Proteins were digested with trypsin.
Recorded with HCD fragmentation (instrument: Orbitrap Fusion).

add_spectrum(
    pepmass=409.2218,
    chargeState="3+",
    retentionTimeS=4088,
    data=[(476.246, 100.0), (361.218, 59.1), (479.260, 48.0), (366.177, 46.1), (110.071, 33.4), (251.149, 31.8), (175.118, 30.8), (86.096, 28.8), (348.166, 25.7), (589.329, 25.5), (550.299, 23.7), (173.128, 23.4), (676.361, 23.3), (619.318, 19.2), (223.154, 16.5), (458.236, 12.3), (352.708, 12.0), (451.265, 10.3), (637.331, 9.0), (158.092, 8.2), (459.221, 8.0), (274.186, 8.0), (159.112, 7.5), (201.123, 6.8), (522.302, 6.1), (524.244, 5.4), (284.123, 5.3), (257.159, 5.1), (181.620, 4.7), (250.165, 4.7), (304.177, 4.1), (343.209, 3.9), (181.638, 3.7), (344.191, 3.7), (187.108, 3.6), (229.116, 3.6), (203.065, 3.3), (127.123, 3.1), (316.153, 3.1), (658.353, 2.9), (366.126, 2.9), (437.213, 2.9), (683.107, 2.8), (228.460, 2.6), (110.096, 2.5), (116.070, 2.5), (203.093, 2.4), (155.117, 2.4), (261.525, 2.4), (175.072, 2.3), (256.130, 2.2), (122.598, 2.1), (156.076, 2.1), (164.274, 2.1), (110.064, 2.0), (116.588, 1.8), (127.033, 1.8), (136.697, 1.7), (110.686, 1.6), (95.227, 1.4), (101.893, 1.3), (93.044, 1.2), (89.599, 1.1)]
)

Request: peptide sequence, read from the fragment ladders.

Charge 3+ and m/z 409.2218 put the neutral mass of the precursor at 1224.644 Da.

y ions, from the C-terminus, starting at water plus a proton (19.018):
y1 175.118: +156.100 = R
y2 274.186: +99.068 = V
y3 361.218: +87.032 = S
y4 476.246: +115.028 = D
y5 589.329: +113.083 = L/I
y6 676.361: +87.032 = S
Going from the last y ion to the whole peptide (MH+): 549.29 = a stretch of undetermined residues

b ladder from the N-terminus, baseline proton = 1.007:
b2 251.149: +250.142 = maybe H + L/I; order not shown
b3 366.177: +115.028 = D
b4 479.260: +113.083 = L/I
b5 550.299: +71.039 = A
b6 637.331: +87.032 = S

Reading, N- to C-terminus: [250.142 Da]DLASLDSVR (unresolved stretches are given as masses). Each L may be isoleucine.

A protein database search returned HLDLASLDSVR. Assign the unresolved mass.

- HL: calculated 250.143, observed 250.142
The whole peptide comes to 1224.646 Da, against 1224.644 measured.

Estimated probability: 99%
Fragment ions:
* 86.10 = Imm-L/I
* 110.07 = Imm-H
* 158.09 = y1-17
* 159.11 = int. SV-28
* 173.13 = int. SL-28
* 175.07 = int. DS-28
* 175.12 = y1
* 187.11 = int. SV
* 201.12 = int. SL
* 203.07 = int. DS
* 223.15 = a2
* 229.12 = int. LD
* 251.15 = b2
* 257.16 = y2-17
* 274.19 = y2
* 343.21 = y3-18
* 344.19 = y3-17
* 348.17 = b3-18
* 361.22 = y3
* 366.18 = b3
* 451.27 = a4
* 458.24 = y4-18
* 459.22 = y4-17
* 476.25 = y4
* 479.26 = b4
* 522.30 = a5
* 550.30 = b5
* 589.33 = y5
* 619.32 = b6-18
* 637.33 = b6
* 658.35 = y6-18
* 676.36 = y6